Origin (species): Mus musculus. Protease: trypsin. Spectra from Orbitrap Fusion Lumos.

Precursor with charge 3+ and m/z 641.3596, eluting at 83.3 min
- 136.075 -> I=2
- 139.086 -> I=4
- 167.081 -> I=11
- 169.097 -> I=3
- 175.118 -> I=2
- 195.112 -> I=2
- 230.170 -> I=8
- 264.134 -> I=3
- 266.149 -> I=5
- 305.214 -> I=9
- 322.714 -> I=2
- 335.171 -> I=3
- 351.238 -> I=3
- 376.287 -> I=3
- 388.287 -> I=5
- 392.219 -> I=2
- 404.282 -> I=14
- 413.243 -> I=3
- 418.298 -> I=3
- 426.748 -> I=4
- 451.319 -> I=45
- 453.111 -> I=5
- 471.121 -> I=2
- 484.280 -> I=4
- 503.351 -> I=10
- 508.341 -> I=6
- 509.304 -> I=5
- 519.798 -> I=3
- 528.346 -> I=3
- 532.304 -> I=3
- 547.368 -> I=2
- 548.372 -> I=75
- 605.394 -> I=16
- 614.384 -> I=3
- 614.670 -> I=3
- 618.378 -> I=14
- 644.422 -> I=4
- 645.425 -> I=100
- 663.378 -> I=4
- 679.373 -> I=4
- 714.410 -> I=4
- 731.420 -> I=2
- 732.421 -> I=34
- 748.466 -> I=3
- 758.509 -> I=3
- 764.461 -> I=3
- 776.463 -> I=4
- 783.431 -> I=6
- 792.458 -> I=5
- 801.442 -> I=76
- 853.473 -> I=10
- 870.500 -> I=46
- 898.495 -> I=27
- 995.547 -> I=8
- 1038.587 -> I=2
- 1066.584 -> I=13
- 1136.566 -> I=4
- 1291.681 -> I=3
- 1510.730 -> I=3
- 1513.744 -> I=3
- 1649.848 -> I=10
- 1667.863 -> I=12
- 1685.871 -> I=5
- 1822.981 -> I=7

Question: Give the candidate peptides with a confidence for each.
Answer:
  (tmtpro)-VVDNS(ph)PPALPPK(tmtpro) | secure, 99%

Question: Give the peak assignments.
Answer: 451.319 y1; 548.372 y2; 645.425 y3; 758.509 y4; 404.282 b1; 503.351 b2; 618.378 b3; 732.421 b4; 714.410 b4-18; 801.442 b5-98; 898.495 b6-98; 995.547 b7-98; 1066.584 b8-98; 376.287 a1; 169.097 internal PA; 195.112 internal PP; 266.149 internal PPA; 305.214 cleaved tag

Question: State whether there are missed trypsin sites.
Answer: No missed cleavages.